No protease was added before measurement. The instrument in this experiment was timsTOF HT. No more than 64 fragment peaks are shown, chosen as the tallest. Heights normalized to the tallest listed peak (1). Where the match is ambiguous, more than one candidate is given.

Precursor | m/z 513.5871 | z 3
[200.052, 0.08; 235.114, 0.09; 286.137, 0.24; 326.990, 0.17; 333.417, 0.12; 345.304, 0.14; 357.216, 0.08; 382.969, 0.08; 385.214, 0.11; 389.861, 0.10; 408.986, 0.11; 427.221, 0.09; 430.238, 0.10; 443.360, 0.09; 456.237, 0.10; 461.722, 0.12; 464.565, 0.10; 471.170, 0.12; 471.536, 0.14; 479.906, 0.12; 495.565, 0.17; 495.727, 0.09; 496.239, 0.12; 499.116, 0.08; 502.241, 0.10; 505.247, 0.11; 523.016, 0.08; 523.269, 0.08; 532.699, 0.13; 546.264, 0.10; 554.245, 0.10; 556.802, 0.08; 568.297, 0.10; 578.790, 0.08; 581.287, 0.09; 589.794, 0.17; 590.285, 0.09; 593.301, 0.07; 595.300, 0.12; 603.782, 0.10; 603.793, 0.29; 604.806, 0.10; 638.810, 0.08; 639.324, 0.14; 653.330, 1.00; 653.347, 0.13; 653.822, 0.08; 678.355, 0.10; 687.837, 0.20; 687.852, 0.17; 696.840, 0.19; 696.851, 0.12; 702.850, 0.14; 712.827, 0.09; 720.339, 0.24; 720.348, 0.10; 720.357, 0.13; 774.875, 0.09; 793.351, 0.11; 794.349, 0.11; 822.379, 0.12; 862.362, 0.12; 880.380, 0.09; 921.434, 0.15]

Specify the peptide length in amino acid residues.
It has 14 residues.

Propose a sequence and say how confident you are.
VDAVKDSGRDYVSQ, probability 99%

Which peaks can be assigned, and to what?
{"b3+": 286.137, "a4+": 357.216, "b4+": 385.214, "b9-NH3++": 456.237, "y4+": 496.239, "b11++": 603.793, "b12++": 653.330, "y12-H2O++": 653.822, "b13-H2O++": 687.837, "b13++": 696.840, "y13++": 720.339}

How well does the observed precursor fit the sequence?
The theoretical value, m/z 513.5864, yields a relative error of +1.4 ppm.